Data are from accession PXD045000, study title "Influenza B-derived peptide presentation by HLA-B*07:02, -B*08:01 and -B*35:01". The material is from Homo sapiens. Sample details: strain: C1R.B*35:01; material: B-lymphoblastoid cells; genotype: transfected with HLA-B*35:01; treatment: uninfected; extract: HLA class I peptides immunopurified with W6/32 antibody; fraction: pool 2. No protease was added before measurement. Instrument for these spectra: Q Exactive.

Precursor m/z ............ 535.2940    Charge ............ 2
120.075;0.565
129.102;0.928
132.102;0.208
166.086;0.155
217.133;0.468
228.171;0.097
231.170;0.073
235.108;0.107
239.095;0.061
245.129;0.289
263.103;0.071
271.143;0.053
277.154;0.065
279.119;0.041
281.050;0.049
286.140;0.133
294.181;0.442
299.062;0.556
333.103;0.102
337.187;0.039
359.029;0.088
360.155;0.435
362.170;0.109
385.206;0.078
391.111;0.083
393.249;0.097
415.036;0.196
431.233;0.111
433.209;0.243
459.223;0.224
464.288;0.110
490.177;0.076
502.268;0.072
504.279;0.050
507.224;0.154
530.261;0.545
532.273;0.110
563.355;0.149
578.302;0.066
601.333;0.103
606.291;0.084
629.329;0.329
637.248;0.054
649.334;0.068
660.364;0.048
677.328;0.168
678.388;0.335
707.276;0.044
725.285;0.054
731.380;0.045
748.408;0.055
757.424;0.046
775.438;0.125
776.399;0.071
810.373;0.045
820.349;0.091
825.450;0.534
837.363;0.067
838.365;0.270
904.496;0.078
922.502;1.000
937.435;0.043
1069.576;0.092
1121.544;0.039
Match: FPFDVAVKF
How sure: 99%
Modifications: none; Molecular formula: C55H76N10O12; Monoisotopic mass: 1068.5644 Da; Explained intensity: 58%; Bond coverage: 8 of 8; Observed mass: 1068.573 Da; Residues the ladder does not order: none
Annotated peaks:
120.075;0.565 n/a
129.102;0.928 n/a
132.102;0.208 n/a
166.086;0.155 y1
217.133;0.468 a2
228.171;0.097 n/a
231.170;0.073 n/a
235.108;0.107 n/a
239.095;0.061 n/a
245.129;0.289 b2
263.103;0.071 n/a
271.143;0.053 n/a
277.154;0.065 y2-NH3
279.119;0.041 n/a
281.050;0.049 n/a
286.140;0.133 int(DVA)
294.181;0.442 y2
299.062;0.556 n/a
333.103;0.102 n/a
337.187;0.039 n/a
359.029;0.088 n/a
360.155;0.435 int(PFD)
362.170;0.109 int(FDV)
385.206;0.078 int(DVAV)
391.111;0.083 n/a
393.249;0.097 y3
415.036;0.196 n/a
431.233;0.111 n/a
433.209;0.243 int(FDVA)
459.223;0.224 int(PFDV)
464.288;0.110 y4
490.177;0.076 n/a
502.268;0.072 n/a
504.279;0.050 n/a
507.224;0.154 b4
530.261;0.545 int(PFDVA)
532.273;0.110 n/a
563.355;0.149 y5
578.302;0.066 a5
601.333;0.103 n/a
606.291;0.084 b5
629.329;0.329 int(PFDVAV)
637.248;0.054 n/a
649.334;0.068 a6
660.364;0.048 n/a
677.328;0.168 b6
678.388;0.335 y6
707.276;0.044 n/a
725.285;0.054 n/a
731.380;0.045 n/a
748.408;0.055 a7
757.424;0.046 n/a
775.438;0.125 n/a
776.399;0.071 b7
810.373;0.045 n/a
820.349;0.091 n/a
825.450;0.534 y7
837.363;0.067 n/a
838.365;0.270 n/a
904.496;0.078 b8
922.502;1.000 y8
937.435;0.043 n/a
1069.576;0.092 precursor
1121.544;0.039 n/a